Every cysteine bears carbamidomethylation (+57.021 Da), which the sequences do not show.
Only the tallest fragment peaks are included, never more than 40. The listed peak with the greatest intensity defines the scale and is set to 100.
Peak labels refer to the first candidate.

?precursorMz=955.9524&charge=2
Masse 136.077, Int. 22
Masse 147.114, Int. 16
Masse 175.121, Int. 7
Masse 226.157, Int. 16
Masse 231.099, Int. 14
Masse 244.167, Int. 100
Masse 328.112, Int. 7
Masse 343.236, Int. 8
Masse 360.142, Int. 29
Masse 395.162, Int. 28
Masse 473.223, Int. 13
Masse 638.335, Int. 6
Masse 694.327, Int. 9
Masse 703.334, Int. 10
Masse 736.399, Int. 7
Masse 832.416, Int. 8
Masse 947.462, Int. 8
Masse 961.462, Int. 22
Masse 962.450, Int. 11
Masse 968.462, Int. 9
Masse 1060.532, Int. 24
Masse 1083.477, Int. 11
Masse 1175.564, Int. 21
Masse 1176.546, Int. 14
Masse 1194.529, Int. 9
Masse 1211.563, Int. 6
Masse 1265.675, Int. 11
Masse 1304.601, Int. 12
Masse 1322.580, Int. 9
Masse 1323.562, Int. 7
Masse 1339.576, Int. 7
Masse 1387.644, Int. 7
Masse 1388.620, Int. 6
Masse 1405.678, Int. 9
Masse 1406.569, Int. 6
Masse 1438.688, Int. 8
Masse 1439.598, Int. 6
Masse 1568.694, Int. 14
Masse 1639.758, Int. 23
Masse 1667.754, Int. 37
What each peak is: 147.11 [y1]; 638.34 [y5]; 968.46 [y9]; 1083.48 [y10]; 1211.56 [y11]; 1339.58 [y12]; 1438.69 [y13]; 231.10 [b2]; 360.14 [b3]; 473.22 [b4]; 1194.53 [y11-17]; 1322.58 [y12-17]
Candidates:
1) TEEIVQQN(+0.98)GASDFSWAK 98%
Molecular formula: C83H123N21O31
Calculated mass: 1909.8694 Da
Error: +10.9 ppm
Intensity explained: 23%
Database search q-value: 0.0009
Source protein: Probable D-lactate dehydrogenase, mitochondrial (LDHD, Q86WU2)
Taxon: Homo sapiens
Measured neutral mass: 1909.890 Da

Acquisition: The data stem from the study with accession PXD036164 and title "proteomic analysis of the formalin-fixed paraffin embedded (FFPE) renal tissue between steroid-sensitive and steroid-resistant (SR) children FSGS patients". Sample: Homo sapiens. Protease used: trypsin. MS/MS on Q Exactive HF, fragmentation by HCD.